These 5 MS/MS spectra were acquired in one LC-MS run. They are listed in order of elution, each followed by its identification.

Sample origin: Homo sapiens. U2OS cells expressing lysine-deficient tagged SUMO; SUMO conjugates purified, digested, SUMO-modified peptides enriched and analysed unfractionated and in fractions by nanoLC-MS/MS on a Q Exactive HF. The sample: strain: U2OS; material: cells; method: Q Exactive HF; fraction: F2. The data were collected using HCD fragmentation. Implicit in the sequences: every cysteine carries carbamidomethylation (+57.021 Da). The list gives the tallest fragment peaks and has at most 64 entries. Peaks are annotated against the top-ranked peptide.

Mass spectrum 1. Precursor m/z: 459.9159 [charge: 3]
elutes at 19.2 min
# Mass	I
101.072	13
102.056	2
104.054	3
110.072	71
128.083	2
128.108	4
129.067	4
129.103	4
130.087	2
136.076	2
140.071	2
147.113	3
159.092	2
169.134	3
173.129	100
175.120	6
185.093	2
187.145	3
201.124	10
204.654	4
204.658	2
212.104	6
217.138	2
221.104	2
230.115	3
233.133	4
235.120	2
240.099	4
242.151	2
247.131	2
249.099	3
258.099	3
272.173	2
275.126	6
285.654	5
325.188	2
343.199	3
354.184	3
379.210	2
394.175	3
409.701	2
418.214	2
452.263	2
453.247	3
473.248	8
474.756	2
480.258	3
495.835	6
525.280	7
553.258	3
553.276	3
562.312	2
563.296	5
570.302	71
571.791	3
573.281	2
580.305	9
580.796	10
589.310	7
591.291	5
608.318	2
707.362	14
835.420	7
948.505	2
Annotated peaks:
- 175.120: y1 +R
- 473.248: y4 +PSN
- 570.302: y5 +P
- 285.654: y5^2
- 707.362: y6 +H
- 354.184: y6^2
- 835.420: y7 +Q
- 418.214: y7^2
- 948.505: y8 +I
- 474.756: y8^2
- 525.280: y9^2 +T
- 589.310: y10^2 +Q
- 201.124: b2 +SI
- 453.247: b8^2
- 553.276: y5-17
- 409.701: y7-17^2
- 580.305: y10-18^2
- 580.796: y10-17^2
- 173.129: a2
- 185.093: internal PS
- 212.104: internal QT-18
- 230.115: internal QT
- 235.120: internal HP
- 242.151: internal IQ
- 325.188: internal IQT-18
- 343.199: internal IQT
- 379.210: internal IQH
- 480.258: internal TIQH
- 101.072: Q immonium
- 110.072: H immonium
Interpretation: SIQTIQHPPSNR
Assignment confidence: secure, 99%
Molecular formula: C58H96N20O19
Calculated mass: 1376.7161 Da
Precursor mass error: +7.1 ppm
Species: Homo sapiens

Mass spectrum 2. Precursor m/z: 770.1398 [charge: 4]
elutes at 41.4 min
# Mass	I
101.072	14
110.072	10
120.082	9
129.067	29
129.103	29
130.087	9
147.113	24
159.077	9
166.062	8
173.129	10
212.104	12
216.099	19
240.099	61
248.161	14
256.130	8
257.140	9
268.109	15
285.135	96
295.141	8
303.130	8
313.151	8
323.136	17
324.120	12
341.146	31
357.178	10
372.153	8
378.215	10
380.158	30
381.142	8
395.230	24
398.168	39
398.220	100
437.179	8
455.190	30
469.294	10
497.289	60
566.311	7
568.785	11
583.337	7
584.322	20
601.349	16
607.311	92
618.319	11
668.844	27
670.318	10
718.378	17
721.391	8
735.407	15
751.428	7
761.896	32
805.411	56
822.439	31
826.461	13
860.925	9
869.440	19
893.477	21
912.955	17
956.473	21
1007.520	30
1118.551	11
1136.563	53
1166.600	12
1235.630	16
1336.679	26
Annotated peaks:
- 147.113: y1 +K
- 248.161: y2 +T
- 395.230: y3 +F
- 607.311: y5 +PD
- 735.407: y6 +K
- 822.439: y7 +S
- 893.477: y8 +A
- 1007.520: y9 +N
- 1136.563: y10 +E
- 568.785: y10^2
- 1235.630: y11 +V
- 618.319: y11^2
- 1336.679: y12 +T
- 668.844: y12^2
- 718.378: y13^2 +V
- 761.896: y14^2 +S
- 805.411: y15^2 +S
- 869.440: y16^2 +Q
- 912.955: y17^2 +S
- 956.473: y18^2 +S
- 129.103: y1-18
- 130.087: y1-17
- 1118.551: y10-18
- 860.925: y16-17^2
- 159.077: internal AS
- 216.099: internal SQ
- 257.140: internal FH-28
- 285.135: internal FH
- 303.130: internal SSQ
- 398.220: internal FHL
- 497.289: internal FHLV
- 101.072: Q immonium
- 110.072: H immonium
- 120.082: F immonium
Interpretation: (carb)-ASPRFHLVSKSSQSSVTVENASKPDFTK
Assignment confidence: probable, 85%
Lower-ranked matches: another sequence or form [outside chance, 15%]
Molecular formula: C133H213N39O45
Calculated mass: 3076.5578 Da
Precursor mass error: -9.0 ppm
Species: Homo sapiens

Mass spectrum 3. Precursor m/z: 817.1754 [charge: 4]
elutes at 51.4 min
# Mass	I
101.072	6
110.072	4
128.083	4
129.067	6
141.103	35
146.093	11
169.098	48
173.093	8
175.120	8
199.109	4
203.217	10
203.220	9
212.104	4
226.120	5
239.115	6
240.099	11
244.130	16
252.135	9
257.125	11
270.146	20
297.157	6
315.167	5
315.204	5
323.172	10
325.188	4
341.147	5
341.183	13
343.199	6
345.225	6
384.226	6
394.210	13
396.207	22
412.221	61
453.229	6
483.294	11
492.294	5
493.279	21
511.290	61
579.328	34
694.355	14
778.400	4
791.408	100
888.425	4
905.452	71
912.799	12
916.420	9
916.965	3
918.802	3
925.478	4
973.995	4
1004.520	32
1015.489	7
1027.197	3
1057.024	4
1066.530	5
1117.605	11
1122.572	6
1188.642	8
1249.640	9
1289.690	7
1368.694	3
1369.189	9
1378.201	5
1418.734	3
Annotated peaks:
- 175.120: y1 +R
- 345.225: y3 +GI
- 492.294: y4 +F
- 579.328: y5 +S
- 694.355: y6 +D
- 791.408: y7 +P
- 396.207: y7^2
- 905.452: y8 +N
- 453.229: y8^2
- 1004.520: y9 +V
- 1117.605: y10 +L
- 1188.642: y11 +A
- 1289.690: y12 +T
- 1418.734: y13 +E
- 778.400: y14^2 +H
- 925.478: b27^3
- 888.425: y8-17
- 1066.530: b21-17^2
- 141.103: internal PA-28
- 169.098: internal PA
- 173.093: internal AT
- 199.109: internal PT
- 212.104: internal NP
- 226.120: internal ATA-18
- 244.130: internal ATA
- 252.135: internal PAT-18
- 270.146: internal PAT
- 297.157: internal QSV-18
- 315.167: internal QSV
- 315.204: internal SVK
- 341.183: internal PATA
- 343.199: internal TAAV
- 412.221: internal PATAA
- 511.290: internal PATAAV
- 101.072: Q immonium
- 110.072: H immonium
Interpretation: (carb)-AETKPATAAVPTSQSVKHETALVNPDSFGIR
Assignment confidence: probable, 90%
Molecular formula: C141H229N41O48
Calculated mass: 3264.6739 Da
Precursor mass error: -0.4 ppm
Species: Homo sapiens

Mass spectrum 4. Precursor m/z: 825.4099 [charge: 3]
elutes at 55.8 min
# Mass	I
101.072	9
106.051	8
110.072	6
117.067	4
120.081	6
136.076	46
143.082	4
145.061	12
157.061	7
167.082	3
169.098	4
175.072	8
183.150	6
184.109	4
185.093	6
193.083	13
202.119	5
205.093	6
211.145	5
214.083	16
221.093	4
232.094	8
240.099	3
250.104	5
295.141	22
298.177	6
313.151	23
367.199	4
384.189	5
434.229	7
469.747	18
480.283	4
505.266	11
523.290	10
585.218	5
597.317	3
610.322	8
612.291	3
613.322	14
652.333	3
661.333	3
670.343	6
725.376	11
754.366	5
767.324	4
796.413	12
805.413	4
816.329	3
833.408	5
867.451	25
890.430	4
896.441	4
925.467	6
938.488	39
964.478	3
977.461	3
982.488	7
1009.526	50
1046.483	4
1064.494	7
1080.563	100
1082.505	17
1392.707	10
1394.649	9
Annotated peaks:
- 106.051: y1 +S
- 193.083: y2 +S
- 250.104: y3 +G
- 585.218: y6 +DGY
- 1082.505: y11
- 1394.649: y14 +PSQ
- 143.082: b2 +AA
- 597.317: b6
- 725.376: b7 +Q
- 796.413: b8 +A
- 867.451: b9 +A
- 434.229: b9^2
- 938.488: b10 +A
- 469.747: b10^2
- 1009.526: b11 +A
- 505.266: b11^2
- 1080.563: b12 +A
- 1392.707: b15 +PSQ
- 175.072: y2-18
- 232.094: y3-18
- 767.324: y8-18
- 1064.494: y11-18
- 117.067: internal GS-28
- 145.061: internal GS
- 167.082: internal PS-18
- 169.098: internal AP
- 183.150: internal PL-28
- 185.093: internal PS
- 211.145: internal PL
- 221.093: internal GY
- 295.141: internal PSQ-18
- 298.177: internal PLS
- 313.151: internal PSQ
- 384.189: internal APSQ
- 523.290: internal PSQPL
- 610.322: internal PSQPLS
- 613.322: internal PLSSID
- 101.072: Q immonium
- 110.072: H immonium
- 120.081: F immonium
- 136.076: Y immonium
Interpretation: AAIFGHQAAAAAPSQPLSSIDGYGSS
Assignment confidence: secure, 99%
Molecular formula: C108H164N30O37
Calculated mass: 2473.1874 Da
Precursor mass error: +8.3 ppm
Species: Homo sapiens

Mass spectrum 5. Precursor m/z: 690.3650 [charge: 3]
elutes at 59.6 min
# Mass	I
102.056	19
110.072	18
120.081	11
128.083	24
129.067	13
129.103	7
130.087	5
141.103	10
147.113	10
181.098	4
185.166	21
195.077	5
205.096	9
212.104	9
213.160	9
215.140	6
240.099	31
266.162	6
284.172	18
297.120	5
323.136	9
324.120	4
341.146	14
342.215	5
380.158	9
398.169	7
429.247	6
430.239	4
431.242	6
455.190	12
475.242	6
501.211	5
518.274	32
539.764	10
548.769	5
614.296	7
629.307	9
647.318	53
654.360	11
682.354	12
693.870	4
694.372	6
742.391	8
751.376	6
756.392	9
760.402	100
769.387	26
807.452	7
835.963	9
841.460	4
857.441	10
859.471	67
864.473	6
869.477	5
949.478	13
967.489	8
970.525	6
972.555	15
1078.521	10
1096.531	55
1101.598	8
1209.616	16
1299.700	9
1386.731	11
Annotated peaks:
- 147.113: y1 +K
- 284.172: y2 +H
- 431.242: y3 +F
- 518.274: y4 +S
- 647.318: y5 +E
- 760.402: y6 +L
- 859.471: y7 +V
- 430.239: y7^2
- 972.555: y8 +I
- 1101.598: y9 +E
- 1299.700: y11 +PT
- 1386.731: y12 +S
- 693.870: y12^2
- 807.452: y14^2 +KV
- 129.103: y1-18
- 130.087: y1-17
- 266.162: y2-18
- 629.307: y5-18
- 742.391: y6-18
- 841.460: y7-18
- 970.525: y17-18^2
- 185.166: internal IV-28
- 213.160: internal IV
- 501.211: internal ESFH
- 102.056: E immonium
- 110.072: H immonium
- 120.081: F immonium
- 694.372: y12^2 isotope
Interpretation: (pyro)-QSEKKVSPTEIVLESFHK
Assignment confidence: probable, 90%
Molecular formula: C93H149N23O30
Calculated mass: 2068.0841 Da
Precursor mass error: -5.3 ppm
Species: Homo sapiens